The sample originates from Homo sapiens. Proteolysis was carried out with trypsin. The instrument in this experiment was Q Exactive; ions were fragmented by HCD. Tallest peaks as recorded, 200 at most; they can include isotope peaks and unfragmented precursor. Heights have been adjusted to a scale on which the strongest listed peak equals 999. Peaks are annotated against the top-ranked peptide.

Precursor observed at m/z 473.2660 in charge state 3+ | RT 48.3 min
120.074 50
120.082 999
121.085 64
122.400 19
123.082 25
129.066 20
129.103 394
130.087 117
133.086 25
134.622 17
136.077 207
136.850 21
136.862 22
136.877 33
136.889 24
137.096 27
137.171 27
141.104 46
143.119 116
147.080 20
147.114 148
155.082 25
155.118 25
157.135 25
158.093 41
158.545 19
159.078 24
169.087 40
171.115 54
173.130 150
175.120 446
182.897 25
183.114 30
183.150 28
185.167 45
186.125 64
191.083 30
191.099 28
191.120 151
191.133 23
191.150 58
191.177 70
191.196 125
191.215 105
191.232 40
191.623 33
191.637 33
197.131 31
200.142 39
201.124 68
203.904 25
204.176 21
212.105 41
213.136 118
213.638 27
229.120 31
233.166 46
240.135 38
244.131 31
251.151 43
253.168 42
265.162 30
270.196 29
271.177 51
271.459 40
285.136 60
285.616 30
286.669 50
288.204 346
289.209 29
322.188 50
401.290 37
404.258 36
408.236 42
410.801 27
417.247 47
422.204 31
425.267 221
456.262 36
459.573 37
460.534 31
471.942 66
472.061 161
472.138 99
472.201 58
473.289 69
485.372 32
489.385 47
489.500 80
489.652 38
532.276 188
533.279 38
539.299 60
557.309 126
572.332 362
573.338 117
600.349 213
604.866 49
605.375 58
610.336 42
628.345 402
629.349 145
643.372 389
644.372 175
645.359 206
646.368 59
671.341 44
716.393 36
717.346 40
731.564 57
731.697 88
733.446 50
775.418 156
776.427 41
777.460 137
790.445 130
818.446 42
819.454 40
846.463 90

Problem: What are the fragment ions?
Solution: imm(F) (120.082), imm(F) M+1 (121.085), y1-NH3 (158.093), y1 (175.120), y3++ (213.136), y3++ M+1 (213.638), internal HL (251.151), b2-NH3 (253.168), b2 (270.196), y2-NH3 (271.177), internal FH (285.136), y4++ (286.669), y2 (288.204), y2 M+1 (289.209), y5++ (322.188), y3-NH3 (408.236), y3 (425.267), b4 (456.262), b5-H2O (539.299), b5 (557.309), y4 (572.332), y4 M+1 (573.338), a6 (600.349), b6-H2O (610.336), b6 (628.345), b6 M+1 (629.349), y5 (643.372), y5 M+1 (644.372), b7 (775.418), b7 M+1 (776.427), y6 (790.445), b8 (846.463)

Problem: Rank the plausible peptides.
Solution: {"LRGETAFAFHLR": "secure, 99%"}
Probably co-isolated: KDEIQGVIDEIR (3+), giving b2 (244.131), y3 (417.247), y4 (532.276), y5 (645.359), b6 (671.341)